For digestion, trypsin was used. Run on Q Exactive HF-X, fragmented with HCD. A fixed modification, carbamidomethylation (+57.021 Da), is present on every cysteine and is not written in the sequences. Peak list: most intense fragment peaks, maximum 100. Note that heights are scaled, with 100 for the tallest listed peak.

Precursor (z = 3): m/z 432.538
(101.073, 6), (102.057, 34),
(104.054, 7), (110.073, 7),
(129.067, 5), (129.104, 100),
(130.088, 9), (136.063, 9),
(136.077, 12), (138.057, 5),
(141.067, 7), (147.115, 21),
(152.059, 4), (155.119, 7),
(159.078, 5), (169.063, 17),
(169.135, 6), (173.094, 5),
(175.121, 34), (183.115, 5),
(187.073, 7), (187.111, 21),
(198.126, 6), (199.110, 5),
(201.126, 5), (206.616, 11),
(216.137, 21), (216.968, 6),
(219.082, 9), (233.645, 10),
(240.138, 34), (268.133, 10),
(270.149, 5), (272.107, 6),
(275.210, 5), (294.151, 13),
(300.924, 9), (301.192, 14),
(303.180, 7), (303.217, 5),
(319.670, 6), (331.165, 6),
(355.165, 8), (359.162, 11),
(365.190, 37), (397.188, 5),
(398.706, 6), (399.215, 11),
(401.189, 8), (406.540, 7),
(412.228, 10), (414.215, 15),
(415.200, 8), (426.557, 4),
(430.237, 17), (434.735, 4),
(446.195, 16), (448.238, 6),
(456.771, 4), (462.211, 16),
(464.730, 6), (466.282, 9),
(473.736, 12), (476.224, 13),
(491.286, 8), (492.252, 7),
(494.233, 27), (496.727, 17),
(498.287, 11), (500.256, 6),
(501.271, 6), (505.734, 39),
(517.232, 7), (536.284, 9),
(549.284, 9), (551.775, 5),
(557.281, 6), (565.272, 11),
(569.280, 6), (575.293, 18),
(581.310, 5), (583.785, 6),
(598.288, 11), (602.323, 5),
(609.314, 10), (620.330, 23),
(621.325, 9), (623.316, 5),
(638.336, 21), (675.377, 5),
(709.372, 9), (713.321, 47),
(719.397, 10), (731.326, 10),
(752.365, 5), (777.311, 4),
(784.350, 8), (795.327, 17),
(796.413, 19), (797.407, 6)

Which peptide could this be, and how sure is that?
#1 EGVSKDDAEAM[Oxidation]K - very strong, 99%

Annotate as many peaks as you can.
102.057 is a1, 104.054 is M immonium, 129.104 is y1-H2O, 130.088 is y1-NH3, 147.115 is y1, 159.078 is a2, 169.063 is b2-H2O, 187.073 is b2, 268.133 is b3-H2O, 294.151 is y2, 301.192 is y3-CH4SO, 331.165 is internal-SKD, 355.165 is b4-H2O, 359.162 is internal-KDD, 365.190 is y3, 430.237 is y4-CH4SO, 446.195 is internal-SKDD, 462.211 is y8++, 473.736 is y9-CH4SO++, 476.224 is y4-H2O, 494.233 is y4, 496.727 is y9-H2O++, 501.271 is b5, 505.734 is y9++, 551.775 is y11-CH4SO++, 565.272 is y5, 583.785 is y11++, 598.288 is b6-H2O, 713.321 is b7-H2O, 731.326 is b7, 777.311 is y7-H2O, 784.350 is b8-H2O, 795.327 is y7

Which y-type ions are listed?
y1, y2, y3, y4, y5, y7, y8, y9 and y11.

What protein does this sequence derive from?
Large ribosomal subunit protein bL12 (rplL, A0A2R7ZU75, Carnobacterium divergens), residues 97 to 108.

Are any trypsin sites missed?
1: after K5.

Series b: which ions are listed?
b2, b5 and b7.